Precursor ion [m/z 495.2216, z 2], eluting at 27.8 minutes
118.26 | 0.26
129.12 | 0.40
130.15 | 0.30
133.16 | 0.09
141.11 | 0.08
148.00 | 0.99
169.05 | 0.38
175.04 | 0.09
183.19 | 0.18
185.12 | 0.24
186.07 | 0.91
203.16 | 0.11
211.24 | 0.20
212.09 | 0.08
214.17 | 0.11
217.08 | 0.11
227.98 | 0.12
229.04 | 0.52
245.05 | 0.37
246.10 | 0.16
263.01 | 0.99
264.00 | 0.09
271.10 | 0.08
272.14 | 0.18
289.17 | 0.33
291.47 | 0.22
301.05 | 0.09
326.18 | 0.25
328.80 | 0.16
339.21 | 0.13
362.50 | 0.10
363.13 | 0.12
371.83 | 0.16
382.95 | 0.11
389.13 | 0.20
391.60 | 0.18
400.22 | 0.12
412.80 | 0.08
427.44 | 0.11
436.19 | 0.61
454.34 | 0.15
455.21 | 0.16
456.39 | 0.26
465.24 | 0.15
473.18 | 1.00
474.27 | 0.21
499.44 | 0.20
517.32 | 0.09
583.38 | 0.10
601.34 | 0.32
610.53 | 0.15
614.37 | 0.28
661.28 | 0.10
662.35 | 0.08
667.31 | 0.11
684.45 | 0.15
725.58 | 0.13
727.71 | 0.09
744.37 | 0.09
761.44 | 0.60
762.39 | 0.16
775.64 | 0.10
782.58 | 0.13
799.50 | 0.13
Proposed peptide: [Carbamyl]-GQC[Carbamidomethyl]KPLDE - 0.90
Elemental formula: C39H64N12O16S | Cleavages seen: 5 of 7 | Stretches of unproven order: G1-Q2, P5-L6
Labelled peaks: 148.00 = y1; 229.04 = b2; 245.05 = y2-H2O; 263.01 = y2; 389.13 = b3; 455.21 = y4-H2O; 473.18 = y4; 474.27 = y4 13C; 601.34 = y5; 761.44 = y6; 762.39 = y6 13C

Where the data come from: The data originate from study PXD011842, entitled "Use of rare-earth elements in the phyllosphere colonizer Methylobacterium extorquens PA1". The sample under study is from Methylorubrum extorquens PA1. Experimental condition: strain: PA1; material: bacterial cells. Peptides were generated by digestion with trypsin. MS instrument: Orbitrap Fusion | fragmentation: HCD. MS2 resolution: low (0.5 m/z tolerance).